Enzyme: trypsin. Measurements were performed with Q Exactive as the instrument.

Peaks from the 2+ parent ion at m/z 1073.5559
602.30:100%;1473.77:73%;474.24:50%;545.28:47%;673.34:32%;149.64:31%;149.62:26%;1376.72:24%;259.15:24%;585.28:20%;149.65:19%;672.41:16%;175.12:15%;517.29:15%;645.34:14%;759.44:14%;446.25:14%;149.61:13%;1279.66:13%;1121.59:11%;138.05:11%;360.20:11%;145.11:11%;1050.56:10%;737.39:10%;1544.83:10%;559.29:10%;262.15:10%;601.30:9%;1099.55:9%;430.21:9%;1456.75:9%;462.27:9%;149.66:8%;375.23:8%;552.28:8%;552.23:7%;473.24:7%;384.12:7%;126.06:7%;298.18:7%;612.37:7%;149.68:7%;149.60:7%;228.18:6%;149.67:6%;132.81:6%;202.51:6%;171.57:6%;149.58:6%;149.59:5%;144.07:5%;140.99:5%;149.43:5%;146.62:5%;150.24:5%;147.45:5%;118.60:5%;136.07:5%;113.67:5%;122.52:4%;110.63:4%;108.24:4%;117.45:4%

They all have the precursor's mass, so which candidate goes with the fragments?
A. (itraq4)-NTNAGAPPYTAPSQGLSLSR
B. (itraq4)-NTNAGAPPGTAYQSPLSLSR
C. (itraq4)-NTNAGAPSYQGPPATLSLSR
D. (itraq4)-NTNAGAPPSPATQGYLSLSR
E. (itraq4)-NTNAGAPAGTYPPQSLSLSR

Result: B, (itraq4)-NTNAGAPPGTAYQSPLSLSR.

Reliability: firm, 99%
Peak identities:
136.07: Y immonium
145.11: tag ion
175.12: y1
259.15: b1
262.15: y2
298.18: internal-SPL
360.20: b2
375.23: y3
446.25: a3
462.27: y4
474.24: b3
517.29: a4
545.28: b4
585.28: b5-NH3
602.30: b5
645.34: a6
672.41: y6
673.34: b6
737.39: y14++
759.44: y7
1050.56: y9
1121.59: y10
1279.66: y12
1376.72: y13
1456.75: y14-NH3
1473.77: y14